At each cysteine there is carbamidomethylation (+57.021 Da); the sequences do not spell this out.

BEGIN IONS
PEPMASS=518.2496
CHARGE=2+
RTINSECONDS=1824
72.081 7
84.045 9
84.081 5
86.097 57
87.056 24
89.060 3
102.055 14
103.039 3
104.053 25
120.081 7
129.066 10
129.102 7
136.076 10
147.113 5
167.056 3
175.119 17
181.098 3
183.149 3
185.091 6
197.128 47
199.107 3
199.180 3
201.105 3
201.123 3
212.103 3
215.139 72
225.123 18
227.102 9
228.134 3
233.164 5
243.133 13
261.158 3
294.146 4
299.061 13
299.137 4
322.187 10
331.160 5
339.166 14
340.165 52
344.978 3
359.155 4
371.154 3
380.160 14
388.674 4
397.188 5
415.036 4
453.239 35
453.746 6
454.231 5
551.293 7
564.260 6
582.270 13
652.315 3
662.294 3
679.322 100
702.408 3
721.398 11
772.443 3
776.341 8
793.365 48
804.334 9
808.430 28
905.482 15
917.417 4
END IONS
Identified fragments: y1 +R (175.12), y2 +F (322.19), y4 +EM (582.27), y5 +P (679.32), y5(2+) (340.17), y6 +N (793.37), y6(2+) (397.19), b2 +EI (243.13), b4 +NP (454.23), y4-H2O (564.26), y5-NH3 (662.29), y5-H2O(2+) (331.16), y6-NH3 (776.34), y6-NH3(2+) (388.67), b2-H2O (225.12), b3-H2O (339.17), a1 (102.06), a2 (215.14), internal PE-CO (199.11), internal NP (212.10), internal PE (227.10), internal IN (228.13), Imm-E-H2O (84.05), Imm-L/I (86.10), Imm-N (87.06), Imm-M (104.05), Imm-F (120.08)
Best candidate: EINPEMFR
Probability: 99%
PTMs: none
Elemental formula: C45H70N12O14S
Calculated monoisotopic mass: 1034.4855 Da
Explained intensity: 64%
Backbone bonds with an ion: 5 of 7
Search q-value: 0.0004
Organism: Nezara viridula
Precursor neutral mass: 1034.485 Da
Residues whose order the peaks leave open: E1-I2, E5-M6

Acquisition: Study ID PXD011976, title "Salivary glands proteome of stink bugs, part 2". The sample derives from Nezara viridula. Conditions of this sample: material: salivary glands; sex and stage: mature female; extract: soluble protein extract, trypsin digest. Protein cleavage by trypsin. Run on Q Exactive Plus.